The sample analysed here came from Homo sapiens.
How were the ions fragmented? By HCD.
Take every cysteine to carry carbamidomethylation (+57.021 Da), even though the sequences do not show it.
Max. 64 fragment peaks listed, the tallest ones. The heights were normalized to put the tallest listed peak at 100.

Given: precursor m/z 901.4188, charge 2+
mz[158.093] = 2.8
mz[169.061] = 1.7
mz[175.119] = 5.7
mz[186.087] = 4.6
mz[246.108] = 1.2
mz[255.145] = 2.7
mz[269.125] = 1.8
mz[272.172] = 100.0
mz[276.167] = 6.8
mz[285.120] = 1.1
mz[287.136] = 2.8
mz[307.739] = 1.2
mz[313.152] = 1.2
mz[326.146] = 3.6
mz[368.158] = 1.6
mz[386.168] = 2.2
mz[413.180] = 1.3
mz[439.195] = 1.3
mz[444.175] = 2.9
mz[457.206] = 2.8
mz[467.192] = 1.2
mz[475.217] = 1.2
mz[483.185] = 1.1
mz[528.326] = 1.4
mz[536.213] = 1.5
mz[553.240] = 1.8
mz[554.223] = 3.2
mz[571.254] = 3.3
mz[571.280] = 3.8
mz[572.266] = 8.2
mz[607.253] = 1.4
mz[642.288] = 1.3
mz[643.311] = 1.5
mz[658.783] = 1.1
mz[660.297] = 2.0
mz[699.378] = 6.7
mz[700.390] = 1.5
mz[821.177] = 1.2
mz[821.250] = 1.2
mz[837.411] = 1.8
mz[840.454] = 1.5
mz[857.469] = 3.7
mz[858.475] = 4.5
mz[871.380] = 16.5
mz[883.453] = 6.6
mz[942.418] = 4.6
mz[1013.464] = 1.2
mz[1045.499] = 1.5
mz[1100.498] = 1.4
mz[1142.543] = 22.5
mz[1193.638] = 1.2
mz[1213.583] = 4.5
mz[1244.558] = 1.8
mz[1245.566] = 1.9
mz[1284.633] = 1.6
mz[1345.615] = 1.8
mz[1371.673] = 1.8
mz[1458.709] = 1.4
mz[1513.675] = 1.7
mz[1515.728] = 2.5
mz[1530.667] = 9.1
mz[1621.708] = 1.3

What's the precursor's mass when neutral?
From (m/z − 1.00728) × 2 we get 1800.823 Da.

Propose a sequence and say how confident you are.
NATGSSAAPGSSDKPSDPR
Posterior probability: 99%
Runners-up: none

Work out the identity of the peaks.
158.093: a2; 169.061: b2-NH3; 175.119: y1; 186.087: b2; 246.108: int. TGS; 255.145: y2-NH3; 269.125: b3-H2O; 272.172: y2; 287.136: b3; 313.152: int. APGS; 326.146: b4-H2O; 413.180: b5-H2O; 444.175: int. PGSSD; 457.206: y4-NH3; 571.254: b7-H2O; 571.280: y5; 572.266: int. PGSSDK; 642.288: b8-H2O; 660.297: b8; 699.378: y6; 1045.499: y10; 1142.543: y11; 1213.583: y12; 1284.633: y13; 1530.667: b17

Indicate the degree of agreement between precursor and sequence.
With a calculated m/z of 901.4192, the error comes to -0.4 ppm.

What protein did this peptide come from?
Zinc finger CCCH domain-containing protein 4 (ZC3H4, Q9UPT8), residues 1054 to 1072.

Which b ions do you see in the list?
b2, b3, b8 and b17.